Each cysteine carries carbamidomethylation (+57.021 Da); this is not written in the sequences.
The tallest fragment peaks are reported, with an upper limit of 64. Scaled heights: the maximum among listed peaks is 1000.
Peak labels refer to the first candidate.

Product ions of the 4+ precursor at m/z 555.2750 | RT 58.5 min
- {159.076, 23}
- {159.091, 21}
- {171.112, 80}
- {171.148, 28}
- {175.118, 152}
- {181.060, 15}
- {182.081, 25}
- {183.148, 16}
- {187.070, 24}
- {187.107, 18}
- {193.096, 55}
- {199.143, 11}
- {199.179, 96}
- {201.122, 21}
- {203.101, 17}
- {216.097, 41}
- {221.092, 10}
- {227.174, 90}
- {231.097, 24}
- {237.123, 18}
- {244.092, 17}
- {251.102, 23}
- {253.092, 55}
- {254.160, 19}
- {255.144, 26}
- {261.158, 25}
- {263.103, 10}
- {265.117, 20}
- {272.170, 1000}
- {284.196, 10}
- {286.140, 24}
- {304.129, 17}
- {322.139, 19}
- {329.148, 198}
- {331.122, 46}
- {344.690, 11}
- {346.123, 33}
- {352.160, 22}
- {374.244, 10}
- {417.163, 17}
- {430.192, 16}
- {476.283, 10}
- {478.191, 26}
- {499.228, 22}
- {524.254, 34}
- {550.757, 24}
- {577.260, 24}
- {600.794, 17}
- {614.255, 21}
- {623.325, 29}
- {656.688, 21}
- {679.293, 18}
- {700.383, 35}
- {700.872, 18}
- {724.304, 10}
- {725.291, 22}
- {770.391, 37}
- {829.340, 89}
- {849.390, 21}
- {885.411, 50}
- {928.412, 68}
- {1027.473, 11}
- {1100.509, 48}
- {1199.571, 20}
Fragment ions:
- y1 +R, 175.118
- y2 +P, 272.170
- y4 +HD, 524.254
- y5 +V, 623.325
- y6 +F, 770.391
- y7 +D, 885.411
- y9 +SQ, 1100.509
- y9++, 550.757
- y10 +V, 1199.571
- b2 +GI, 171.112
- b3 +L, 284.196
- b8, 849.390
- y2-H2O, 254.160
- y2-NH3, 255.144
- int(DA-CO), 159.076
- int(VV-CO), 171.148
- int(DA), 187.070
- int(VS), 187.107
- int(GY-CO), 193.096
- int(VV), 199.143
- int(IL-CO), 199.179
- int(TE-CO), 203.101
- int(SQ), 216.097
- int(GY), 221.092
- int(IL), 227.174
- int(TE), 231.097
- int(YT-CO), 237.123
- int(QD), 244.092
- int(HD), 253.092
- int(DF), 263.103
- int(YT), 265.117
- int(DAV), 286.140
- int(GYT-H2O), 304.129
- int(GYT), 322.139
- int(SQD), 331.122
- int(TED), 346.123
- int(VHD), 352.160
- int(TEDA), 417.163
- int(VSQD), 430.192
- int(SQDF), 478.191
- int(DFVH), 499.228
What it could be: {"GILGYTEDAVVSQDFVHDPR": "99%"}
Modifications: none; Molecular formula: C98H148N26O33; Theoretical neutral mass: 2217.0702 Da; Mass error: +0.3 ppm; Species: Phaeodactylum tricornutum; Neutral mass: 2217.071 Da; Order not shown by the fragments: G1-I2, G4-D8, A9-V10, S12-Q13, H17-D18

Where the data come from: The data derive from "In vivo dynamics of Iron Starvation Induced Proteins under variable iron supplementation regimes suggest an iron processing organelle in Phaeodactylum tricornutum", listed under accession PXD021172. The sample comes from Phaeodactylum tricornutum. Recorded for this sample: material: cells. Proteolysis was carried out with trypsin. Instrument for these spectra: Q Exactive Plus.